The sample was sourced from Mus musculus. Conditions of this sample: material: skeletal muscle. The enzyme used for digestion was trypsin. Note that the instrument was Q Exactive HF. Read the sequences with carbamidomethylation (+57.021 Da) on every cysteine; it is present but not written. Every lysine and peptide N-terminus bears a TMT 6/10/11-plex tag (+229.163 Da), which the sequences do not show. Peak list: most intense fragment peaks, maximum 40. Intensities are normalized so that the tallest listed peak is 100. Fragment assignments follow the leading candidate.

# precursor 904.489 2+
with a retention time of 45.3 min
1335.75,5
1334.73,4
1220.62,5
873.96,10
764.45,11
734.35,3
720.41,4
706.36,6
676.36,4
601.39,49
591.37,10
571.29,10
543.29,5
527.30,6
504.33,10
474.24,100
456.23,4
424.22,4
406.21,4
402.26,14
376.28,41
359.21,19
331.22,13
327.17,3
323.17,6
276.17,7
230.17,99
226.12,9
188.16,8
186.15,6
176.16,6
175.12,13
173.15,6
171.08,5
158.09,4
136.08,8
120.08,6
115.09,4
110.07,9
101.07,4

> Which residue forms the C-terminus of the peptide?
Lysine, K.

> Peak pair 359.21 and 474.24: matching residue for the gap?
They sit 115.03 apart, and that matches aspartate (D) (residue mass 115.03).

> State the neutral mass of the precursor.
1806.963 Da, which is the difference m/z − 1.00728 multiplied by 2.

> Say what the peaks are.
y1 at 376.28, y2 at 504.33, y3 at 601.39, y4 at 764.45, y9 at 1334.73, b1 at 359.21, b2 at 474.24, b3 at 571.29, b2-H2O at 456.23, a1 at 331.22, a3 at 543.29, internal-PQ at 226.12, internal-PPQ at 323.17, internal-PQT at 327.17, internal-PPQT at 424.22, internal-PPQTFY at 734.35, Imm-Q at 101.07, Imm-F at 120.08, Imm-Y at 136.08, intact tag at 230.17

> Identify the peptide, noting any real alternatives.
EDPPQTFYPQK - 0.99